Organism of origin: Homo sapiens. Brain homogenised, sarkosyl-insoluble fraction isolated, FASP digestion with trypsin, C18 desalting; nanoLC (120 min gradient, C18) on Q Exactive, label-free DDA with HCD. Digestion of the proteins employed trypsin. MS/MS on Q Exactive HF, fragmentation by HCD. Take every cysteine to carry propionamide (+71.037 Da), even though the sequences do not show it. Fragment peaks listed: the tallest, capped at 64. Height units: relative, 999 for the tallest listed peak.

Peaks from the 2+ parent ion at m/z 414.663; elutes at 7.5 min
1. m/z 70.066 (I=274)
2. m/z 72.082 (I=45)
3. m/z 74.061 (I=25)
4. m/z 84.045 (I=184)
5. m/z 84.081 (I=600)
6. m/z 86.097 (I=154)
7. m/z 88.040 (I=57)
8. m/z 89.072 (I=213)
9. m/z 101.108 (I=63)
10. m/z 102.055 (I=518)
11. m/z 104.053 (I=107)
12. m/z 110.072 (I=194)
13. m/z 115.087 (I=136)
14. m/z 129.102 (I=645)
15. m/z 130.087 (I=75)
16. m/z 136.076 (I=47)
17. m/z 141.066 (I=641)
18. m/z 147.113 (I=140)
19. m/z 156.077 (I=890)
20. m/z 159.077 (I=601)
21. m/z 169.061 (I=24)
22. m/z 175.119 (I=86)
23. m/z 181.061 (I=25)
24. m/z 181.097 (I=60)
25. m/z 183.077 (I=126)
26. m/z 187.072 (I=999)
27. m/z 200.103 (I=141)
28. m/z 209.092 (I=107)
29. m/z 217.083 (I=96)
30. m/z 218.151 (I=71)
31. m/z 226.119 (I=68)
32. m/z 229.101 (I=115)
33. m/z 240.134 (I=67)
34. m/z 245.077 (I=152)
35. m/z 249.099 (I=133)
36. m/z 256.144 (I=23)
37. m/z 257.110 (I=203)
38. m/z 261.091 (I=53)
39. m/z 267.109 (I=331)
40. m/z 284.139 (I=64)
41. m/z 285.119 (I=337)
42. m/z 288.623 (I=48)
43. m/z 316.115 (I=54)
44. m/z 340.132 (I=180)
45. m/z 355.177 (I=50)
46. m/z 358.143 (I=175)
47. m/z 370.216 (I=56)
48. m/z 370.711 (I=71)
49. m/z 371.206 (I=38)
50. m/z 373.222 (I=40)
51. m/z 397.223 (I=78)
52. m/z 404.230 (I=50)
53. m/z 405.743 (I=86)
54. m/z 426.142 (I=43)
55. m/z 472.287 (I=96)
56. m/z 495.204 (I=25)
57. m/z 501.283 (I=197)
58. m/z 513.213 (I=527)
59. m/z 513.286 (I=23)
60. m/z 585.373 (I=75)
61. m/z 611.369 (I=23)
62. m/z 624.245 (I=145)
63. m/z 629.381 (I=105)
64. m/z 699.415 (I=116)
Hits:
#1 ADEPMEH | 90%
Modifications: none
Formula: C33H49N9O14S
Calculated mass: 827.3120 Da
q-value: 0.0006
Protein match: Proteasome subunit alpha type-1 (PSMA1, P25786)
Protein positions: 257-263
Neutral mass: 827.311 Da
Order not fixed by the main ion series: A1-D2, P4-M5
Annotated peaks: imm P (70.066), imm E-H2O (84.045), imm D (88.040), imm E (102.055), imm M (104.053), imm H (110.072), y1 (156.077), a2 (159.077), b2-H2O (169.061), b2 (187.072), int. DE-CO (217.083), int. PM (229.101), int. DE (245.077), y4(2+) (257.110), int. ME (261.091), y2-H2O (267.109), y2 (285.119), b3 (316.115), int. EPM-H2O (340.132), int. EPM (358.143), y4-H2O (495.204), y4 (513.213), y5-H2O (624.245)